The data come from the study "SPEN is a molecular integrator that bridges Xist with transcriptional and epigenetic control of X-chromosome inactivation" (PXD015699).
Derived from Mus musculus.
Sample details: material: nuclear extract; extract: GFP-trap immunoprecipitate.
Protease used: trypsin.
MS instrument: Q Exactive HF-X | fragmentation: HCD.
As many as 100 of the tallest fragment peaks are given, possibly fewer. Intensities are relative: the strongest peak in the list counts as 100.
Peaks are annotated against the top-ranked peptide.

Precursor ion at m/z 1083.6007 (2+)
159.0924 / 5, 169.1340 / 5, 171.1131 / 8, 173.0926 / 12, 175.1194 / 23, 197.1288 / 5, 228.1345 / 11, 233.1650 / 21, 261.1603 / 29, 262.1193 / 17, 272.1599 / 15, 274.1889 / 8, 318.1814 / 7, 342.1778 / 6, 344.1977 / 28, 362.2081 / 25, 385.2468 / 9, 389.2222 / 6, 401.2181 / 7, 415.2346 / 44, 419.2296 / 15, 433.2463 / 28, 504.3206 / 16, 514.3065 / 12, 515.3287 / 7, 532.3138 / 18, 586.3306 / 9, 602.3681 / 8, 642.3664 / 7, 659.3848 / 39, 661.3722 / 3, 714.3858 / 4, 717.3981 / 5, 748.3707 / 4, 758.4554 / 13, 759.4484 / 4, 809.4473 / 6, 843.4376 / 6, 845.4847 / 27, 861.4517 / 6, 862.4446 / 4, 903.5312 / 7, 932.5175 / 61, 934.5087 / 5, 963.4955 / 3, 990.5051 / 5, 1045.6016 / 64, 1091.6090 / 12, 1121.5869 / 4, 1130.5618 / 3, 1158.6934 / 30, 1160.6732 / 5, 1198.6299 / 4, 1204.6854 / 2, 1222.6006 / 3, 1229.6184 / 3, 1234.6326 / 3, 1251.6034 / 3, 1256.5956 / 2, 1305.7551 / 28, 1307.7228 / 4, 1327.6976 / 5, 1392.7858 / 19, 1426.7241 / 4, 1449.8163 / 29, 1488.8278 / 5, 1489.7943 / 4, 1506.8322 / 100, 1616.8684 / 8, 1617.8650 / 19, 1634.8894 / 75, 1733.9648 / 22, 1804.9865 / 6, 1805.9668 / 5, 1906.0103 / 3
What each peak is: 1506.8322 y15, 1634.8894 y16, 1045.6016 y10, 932.5175 y9, 415.2346 b4-H2O, 659.3848 y6, 1158.6934 y11, 1449.8163 y14, 261.1603 b2, 344.1977 b3-H2O, 1305.7551 y12, 433.2463 b4, 845.4847 y8, 362.2081 b3, 175.1194 y1, 1733.9648 y17, 233.1650 a2, 1392.7858 y13, 1617.8650 y16-NH3, 532.3138 b5, 504.3206 a5, 272.1599 int(TAV), 758.4554 y7, 173.0926 int(TA), 514.3065 b5-H2O, 228.1345 int(VQ), 385.2468 int(LTAV), 602.3681 y5, 274.1889 y2, 171.1131 int(AV), 1616.8684 y16-H2O, 642.3664 b6-H2O, 515.3287 y4, 861.4517 b9, 1804.9865 y18, 342.1778 int(VQGG), 843.4376 b9-H2O, 1488.8278 y15-H2O, 990.5051 b10-H2O, 717.3981 b7, 1489.7943 b15-H2O, 1121.5869 b11
Best hit: FLTAVQGGSFILSSVGSQLVR, probability 0.99
Mods: none
Molecular formula: C98H160N26O29
Theoretical neutral mass: 2165.1845 Da
Precursor error: +1.1 ppm
Share of listed intensity explained: 84%
Cleavages seen: 18 of 20
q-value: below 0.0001
Protein's organism: Mus musculus
Order taken from the database: F1-L2, Q18-L19